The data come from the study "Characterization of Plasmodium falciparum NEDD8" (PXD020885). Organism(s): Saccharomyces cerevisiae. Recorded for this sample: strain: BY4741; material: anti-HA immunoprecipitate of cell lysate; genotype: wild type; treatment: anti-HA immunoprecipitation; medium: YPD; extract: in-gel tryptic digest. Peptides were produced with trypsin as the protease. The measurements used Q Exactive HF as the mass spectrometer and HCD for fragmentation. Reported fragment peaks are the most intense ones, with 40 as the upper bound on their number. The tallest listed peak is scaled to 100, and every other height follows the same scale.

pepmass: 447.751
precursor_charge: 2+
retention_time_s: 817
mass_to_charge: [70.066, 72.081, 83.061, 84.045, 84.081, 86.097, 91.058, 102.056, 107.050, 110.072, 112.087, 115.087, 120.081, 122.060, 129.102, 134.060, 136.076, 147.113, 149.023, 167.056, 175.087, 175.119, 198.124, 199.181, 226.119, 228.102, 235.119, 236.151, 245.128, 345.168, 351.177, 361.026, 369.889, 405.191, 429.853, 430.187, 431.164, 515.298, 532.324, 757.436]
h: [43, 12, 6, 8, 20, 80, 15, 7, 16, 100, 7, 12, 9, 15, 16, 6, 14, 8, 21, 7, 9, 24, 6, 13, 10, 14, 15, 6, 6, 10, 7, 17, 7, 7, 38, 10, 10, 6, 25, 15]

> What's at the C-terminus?
Arginine, written R.

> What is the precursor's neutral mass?
That works out to 893.487 Da: (m/z − 1.00728) × 2.

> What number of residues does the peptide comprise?
The peptide is 7 residues long.

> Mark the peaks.
* 175.12 = y1
* 532.32 = y4
* 757.44 = y6
* 235.12 = b2
* 515.30 = y4-NH3
* 345.17 = b3-H2O
* 198.12 = PQ-CO internal
* 226.12 = PQ internal
* 245.13 = PF internal
* 70.07 = imm(P)
* 84.05 = imm(Q-NH3)
* 86.10 = imm(L/I)
* 110.07 = imm(H)
* 112.09 = imm(R-NH3)
* 120.08 = imm(F)

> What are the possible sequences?
1. HPQPFLR	95%

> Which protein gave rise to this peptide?
Putative proline--tRNA ligase YHR020W (YHR020W, P38708), residues 328 to 334.

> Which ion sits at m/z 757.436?
Peak at m/z 757.436, assigned y6: the last 6 residues (PQPFLR), charge 1+.

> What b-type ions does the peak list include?
b2.